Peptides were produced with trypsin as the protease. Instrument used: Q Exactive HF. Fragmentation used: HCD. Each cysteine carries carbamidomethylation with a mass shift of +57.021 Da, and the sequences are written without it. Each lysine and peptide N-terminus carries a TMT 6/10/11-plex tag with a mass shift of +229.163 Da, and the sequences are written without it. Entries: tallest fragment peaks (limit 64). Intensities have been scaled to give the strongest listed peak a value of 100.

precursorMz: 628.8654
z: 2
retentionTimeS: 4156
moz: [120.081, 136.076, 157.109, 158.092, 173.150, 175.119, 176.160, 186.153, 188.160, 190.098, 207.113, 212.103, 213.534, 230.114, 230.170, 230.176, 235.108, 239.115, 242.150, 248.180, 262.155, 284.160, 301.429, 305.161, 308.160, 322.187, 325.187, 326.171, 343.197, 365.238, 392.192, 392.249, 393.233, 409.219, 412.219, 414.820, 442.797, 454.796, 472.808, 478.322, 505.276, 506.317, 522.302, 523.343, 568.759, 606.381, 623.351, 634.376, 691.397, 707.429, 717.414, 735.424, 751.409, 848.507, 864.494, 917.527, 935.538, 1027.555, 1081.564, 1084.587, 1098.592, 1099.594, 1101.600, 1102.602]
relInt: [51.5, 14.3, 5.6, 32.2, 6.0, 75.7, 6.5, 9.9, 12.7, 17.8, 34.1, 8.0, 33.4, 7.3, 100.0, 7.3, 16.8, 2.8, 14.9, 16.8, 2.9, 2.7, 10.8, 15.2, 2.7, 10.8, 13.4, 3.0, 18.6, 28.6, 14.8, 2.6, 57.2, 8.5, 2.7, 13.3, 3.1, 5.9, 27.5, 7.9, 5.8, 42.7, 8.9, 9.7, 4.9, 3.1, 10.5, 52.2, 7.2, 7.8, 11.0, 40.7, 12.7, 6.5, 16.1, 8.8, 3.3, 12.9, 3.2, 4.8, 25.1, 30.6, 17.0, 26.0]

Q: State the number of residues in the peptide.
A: 8 residues long.

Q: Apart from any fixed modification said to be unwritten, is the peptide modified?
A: The answer is no.

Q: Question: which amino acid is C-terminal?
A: Arginine, i.e. R.

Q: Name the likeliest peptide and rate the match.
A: YLQTLSFR
Assignment confidence: 99%

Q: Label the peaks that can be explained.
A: 175.119 is y1, 322.187 is y2, 409.219 is y3, 522.302 is y4, 623.351 is y5, 751.409 is y6, 864.494 is y7, 393.233 is b1, 506.317 is b2, 634.376 is b3, 735.424 is b4, 848.507 is b5, 935.538 is b6, 157.109 is y1-H2O, 158.092 is y1-NH3, 305.161 is y2-NH3, 392.192 is y3-NH3, 505.276 is y4-NH3, 717.414 is b4-H2O, 917.527 is b6-H2O, 365.238 is a1, 478.322 is a2, 606.381 is a3, 707.429 is a4, 207.113 is internal SF-CO, 212.103 is internal QT-H2O, 230.114 is internal QT, 235.108 is internal SF, 242.150 is internal LQ, 325.187 is internal LQT-H2O, 343.197 is internal LQT, 120.081 is imm. F, 136.076 is imm. Y, 230.170 is intact tag